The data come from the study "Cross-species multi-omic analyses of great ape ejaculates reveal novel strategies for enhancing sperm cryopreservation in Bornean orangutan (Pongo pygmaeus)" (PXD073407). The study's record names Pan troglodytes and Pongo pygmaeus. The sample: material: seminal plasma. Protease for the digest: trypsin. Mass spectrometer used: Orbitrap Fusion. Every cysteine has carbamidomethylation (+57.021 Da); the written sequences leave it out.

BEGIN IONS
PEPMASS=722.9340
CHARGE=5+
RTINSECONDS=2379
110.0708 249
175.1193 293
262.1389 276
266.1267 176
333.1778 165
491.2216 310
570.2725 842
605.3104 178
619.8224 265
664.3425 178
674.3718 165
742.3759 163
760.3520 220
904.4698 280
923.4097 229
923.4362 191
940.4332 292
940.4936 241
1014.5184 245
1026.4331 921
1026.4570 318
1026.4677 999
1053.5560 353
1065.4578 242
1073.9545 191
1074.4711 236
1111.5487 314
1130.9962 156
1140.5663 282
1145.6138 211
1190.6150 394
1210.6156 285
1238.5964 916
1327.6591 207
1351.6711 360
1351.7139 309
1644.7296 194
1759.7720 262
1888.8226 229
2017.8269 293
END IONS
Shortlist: {"HQHGSHGGLDIVIIEEEDDSDHHLAQHLSNDR": 0.90}
PTMs: none
Theoretical neutral mass: 3609.6581 Da
Error: -6.8 ppm
Neutral mass: 3609.634 Da
Residues whose order the peaks leave open: H1-Q2, H3-D10, D19-D21, L24-L28, S29-D31
Peak assignments: b(12) 1238.60, b(11)^2 570.27, y(10) 1190.62, b(13) 1351.67, y(9) 1053.56, b(10) 1026.46, y(4) 491.22, y(1) 175.12, y(17) 2017.83, a(12) 1210.62, y(15) 1759.77, imm. H 110.07, y(18)-NH3^2 1065.46, y(16) 1888.82, y(11) 1327.66, y(14) 1644.73, y(18)^2 1073.95, y(8)-NH3 923.44, y(11)^2 664.34, b(2) 266.13